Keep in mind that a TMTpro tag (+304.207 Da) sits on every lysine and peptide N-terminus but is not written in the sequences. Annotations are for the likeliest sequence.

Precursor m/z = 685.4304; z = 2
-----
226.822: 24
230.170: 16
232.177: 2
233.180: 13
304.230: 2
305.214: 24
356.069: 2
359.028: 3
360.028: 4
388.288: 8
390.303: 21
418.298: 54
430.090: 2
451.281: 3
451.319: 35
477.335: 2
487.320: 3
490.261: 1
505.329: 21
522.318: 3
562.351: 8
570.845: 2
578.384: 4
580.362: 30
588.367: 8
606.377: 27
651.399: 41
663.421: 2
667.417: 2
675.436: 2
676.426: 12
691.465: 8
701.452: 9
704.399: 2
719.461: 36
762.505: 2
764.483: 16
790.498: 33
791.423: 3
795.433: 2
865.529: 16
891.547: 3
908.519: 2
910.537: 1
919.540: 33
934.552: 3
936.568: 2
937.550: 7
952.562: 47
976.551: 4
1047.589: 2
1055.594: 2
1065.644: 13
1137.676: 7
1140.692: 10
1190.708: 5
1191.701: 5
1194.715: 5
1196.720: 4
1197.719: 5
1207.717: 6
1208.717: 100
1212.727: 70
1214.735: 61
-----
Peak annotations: [(451.319, "y1 +K"), (580.362, "y2 +E"), (651.399, "y3 +A"), (764.483, "y4 +L"), (865.529, "y5 +T"), (952.562, "y6 +S"), (418.298, "b1 +L"), (505.329, "b2 +S"), (606.377, "b3 +T"), (719.461, "b4 +L"), (790.498, "b5 +A"), (919.540, "b6 +E"), (562.351, "y2-H2O"), (934.552, "y6-H2O"), (487.320, "b2-H2O"), (588.367, "b3-H2O"), (701.452, "b4-H2O"), (390.303, "a1"), (477.335, "a2"), (578.384, "a3"), (691.465, "a4"), (762.505, "a5"), (891.547, "a6"), (676.426, "parent-H2O++"), (305.214, "whole tag")]
Best candidate: LSTLAEK [0.99]
Chemical formula: C49[13C]14H110N10[15N]4O18
Monoisotopic mass: 1368.8474 Da
Error: -0.8 ppm
Share of listed intensity explained: 55%
Cleavages seen: 6 of 6
Organism: Bdellovibrio bacteriovorus

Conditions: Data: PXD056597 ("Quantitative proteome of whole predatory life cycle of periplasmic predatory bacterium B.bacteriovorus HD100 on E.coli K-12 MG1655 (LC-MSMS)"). The sample originates from Bdellovibrio bacteriovorus HD100. Sample conditions: strain: HD100 and K-12 MG1655; material: cell pellet; genotype: wild type; medium: Ca/HEPES buffer. The enzyme used for digestion was trypsin. Acquired on Orbitrap Fusion Lumos.